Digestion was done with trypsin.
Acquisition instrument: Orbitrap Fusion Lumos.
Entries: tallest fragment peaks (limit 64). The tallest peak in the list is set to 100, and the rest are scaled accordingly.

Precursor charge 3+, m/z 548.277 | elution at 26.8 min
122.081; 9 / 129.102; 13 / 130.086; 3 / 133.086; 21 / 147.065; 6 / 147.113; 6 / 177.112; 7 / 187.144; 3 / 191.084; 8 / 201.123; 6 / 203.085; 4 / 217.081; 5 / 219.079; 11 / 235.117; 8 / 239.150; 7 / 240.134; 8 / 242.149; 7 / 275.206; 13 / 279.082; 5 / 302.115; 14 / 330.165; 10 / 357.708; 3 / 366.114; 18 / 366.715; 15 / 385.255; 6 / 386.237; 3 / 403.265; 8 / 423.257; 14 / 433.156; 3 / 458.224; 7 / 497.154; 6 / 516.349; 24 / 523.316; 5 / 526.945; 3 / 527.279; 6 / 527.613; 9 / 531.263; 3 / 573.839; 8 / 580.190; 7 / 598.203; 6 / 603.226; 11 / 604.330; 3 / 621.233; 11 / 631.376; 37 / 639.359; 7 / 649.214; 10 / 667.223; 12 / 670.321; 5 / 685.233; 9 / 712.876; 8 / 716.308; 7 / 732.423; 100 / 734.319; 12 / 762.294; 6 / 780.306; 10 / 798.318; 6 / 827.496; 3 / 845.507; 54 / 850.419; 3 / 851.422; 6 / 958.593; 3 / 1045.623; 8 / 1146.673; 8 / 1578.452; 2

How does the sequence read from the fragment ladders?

The precursor m/z of 548.277 at charge 3+ translates to a neutral mass of 1641.809 Da.

The y-ion series, read from the C-terminus, with a start of 19.018 (water plus a proton):
y1 147.113: +128.095 = K
y2 275.206: +128.093 = K
y3 403.265: +128.059 = Q
y4 516.349: +113.084 = L/I
y5 631.376: +115.027 = D
y6 732.423: +101.047 = T
y7 845.507: +113.084 = L/I
y8 958.593: +113.086 = L/I
y9 1045.623: +87.030 = S
y10 1146.673: +101.050 = T
Remainder from the last y ion to MH+: 496.14 = unidentified residues

The b series is read from the N-terminus and starts from a proton (1.007):
b2 219.079: +218.072 = possibly A + M(+15.99), or M + S (order not shown)
b3 366.114: +147.035 = M(+15.99)
b4 497.154: +131.040 = M
b5 598.203: +101.049 = T
b6 685.233: +87.030 = S
b7 798.318: +113.085 = L/I

So far the sequence reads <218.072>M(+15.99)MTSLLTDLQKK, with masses in place of the unread parts. Leu and Ile weigh the same, so both are written L.

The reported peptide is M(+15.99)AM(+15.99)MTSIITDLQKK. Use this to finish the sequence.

218.072 = M(+15.99)A (calculated 218.073)
The whole peptide comes to 1641.814 Da, against 1641.809 measured.

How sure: 99%
Fragment matches: 129.10 y1-H2O | 130.09 y1-NH3 | 147.11 y1 | 191.08 a2 | 201.12 int SI | 217.08 int TD | 219.08 b2 | 242.15 int LQ | 275.21 y2 | 279.08 int M(+15.99)M | 302.12 b3-CH4SO | 330.17 int ITD | 357.71 y6-H2O^2+ | 366.11 b3 | 366.72 y6^2+ | 385.26 y3-H2O | 386.24 y3-NH3 | 403.27 y3 | 423.26 y7^2+ | 433.16 b4-CH4SO | 458.22 int TDLQ | 497.15 b4 | 516.35 y4 | 523.32 y9^2+ | 526.95 precursor-CH4SO^3+ | 527.28 precursor-CH4SO^3+ M+1 | 527.61 precursor-CH4SO^3+ M+2 | 573.84 y10^2+ | 580.19 b5-H2O | 598.20 b5 | 621.23 b6-CH4SO | 631.38 y5 | 639.36 y11^2+ | 667.22 b6-H2O | 685.23 b6 | 712.88 y12^2+ | 732.42 y6 | 734.32 b7-CH4SO | 780.31 b7-H2O | 798.32 b7 | 827.50 y7-H2O | 845.51 y7 | 958.59 y8 | 1045.62 y9 | 1146.67 y10